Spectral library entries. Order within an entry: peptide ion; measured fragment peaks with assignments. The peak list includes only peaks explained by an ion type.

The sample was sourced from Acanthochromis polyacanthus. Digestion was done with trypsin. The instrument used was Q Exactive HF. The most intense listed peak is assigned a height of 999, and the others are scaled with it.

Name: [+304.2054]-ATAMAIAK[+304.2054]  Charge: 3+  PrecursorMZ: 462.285
104.053/708 "imm M"
157.134/276 "AI-CO internal"
175.090/57 "AM-CO internal"
185.129/107 "AI internal"
203.085/35 "AM internal"
305.210/167 "cleaved tag"
376.248/322 "b1"
451.316/744 "y1"
459.285/147 "b2-H2O"
477.295/176 "b2"
520.335/72 "a3"
522.353/819 "y2"
530.323/126 "b3-H2O"
548.332/999 "b3"
635.437/105 "y3"
651.375/69 "a4"
661.360/28 "b4-H2O"
679.373/669 "b4"
706.475/39 "y4"
722.415/33 "a5"
750.410/560 "b5"
P(correct): 99%

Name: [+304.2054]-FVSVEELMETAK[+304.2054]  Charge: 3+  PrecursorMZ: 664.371
102.055/323 "imm E"
104.053/281 "imm M"
305.208/240 "cleaved tag"
451.316/999 "y1"
452.279/162 "b1"
522.352/328 "y2"
551.345/268 "b2"
620.367/95 "b3-H2O"
623.404/221 "y3"
638.377/127 "b3"
734.430/44 "y4-H2O"
737.441/121 "b4"
752.441/114 "y4"
866.490/206 "b5"
883.481/59 "y5"
995.532/566 "b6"
1108.612/197 "b7"
P(correct): 99%

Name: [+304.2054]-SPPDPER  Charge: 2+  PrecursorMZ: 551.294
112.087/25 "imm R-NH3"
157.108/13 "y1-H2O"
158.092/17 "y1-NH3"
175.119/399 "y1"
227.102/45 "PE internal"
310.138/74 "PPD internal"
364.251/16 "a1"
383.202/45 "y3-H2O"
384.187/74 "y3-NH3"
392.242/298 "b1"
401.214/999 "y3"
613.296/17 "y5"
683.368/16 "b4-H2O"
701.373/94 "b4"
710.343/130 "y6"
P(correct): 95%

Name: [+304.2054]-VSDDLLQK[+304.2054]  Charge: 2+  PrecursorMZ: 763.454
101.071/53 "imm Q"
305.210/630 "cleaved tag"
376.288/169 "a1"
404.279/999 "b1"
451.317/831 "y1"
491.305/101 "b2"
561.366/89 "y2-H2O"
562.350/122 "y2-NH3"
579.378/141 "y2"
606.338/213 "b3"
692.462/120 "y3"
721.365/496 "b4"
805.546/122 "y4"
834.446/248 "b5"
920.563/134 "y5"
947.532/219 "b6"
1075.593/210 "b7"
1122.630/272 "y7"
P(correct): 99%

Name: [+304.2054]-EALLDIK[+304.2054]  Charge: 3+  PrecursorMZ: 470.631
102.055/75 "imm E"
305.210/226 "cleaved tag"
434.252/424 "b1"
451.316/999 "y1"
477.296/80 "a2"
505.290/873 "b2"
564.402/236 "y2"
590.378/99 "a3"
618.374/675 "b3"
679.428/174 "y3"
731.462/40 "b4"
846.483/320 "b5"
P(correct): 90%
Also possible: [+304.2054]-EAILDIK[+304.2054] (5%)

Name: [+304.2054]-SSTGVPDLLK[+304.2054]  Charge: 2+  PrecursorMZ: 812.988
305.211/485 "cleaved tag"
326.171/87 "PDL internal"
392.242/273 "b1"
451.317/999 "y1"
479.273/96 "b2"
564.400/181 "y2"
637.341/327 "b4"
677.487/209 "y3"
708.418/248 "a5"
736.412/620 "b5"
889.569/395 "y5"
948.490/245 "b7"
1061.585/115 "b8"
1156.649/82 "b9-H2O"
1174.658/132 "b9"
P(correct): 99%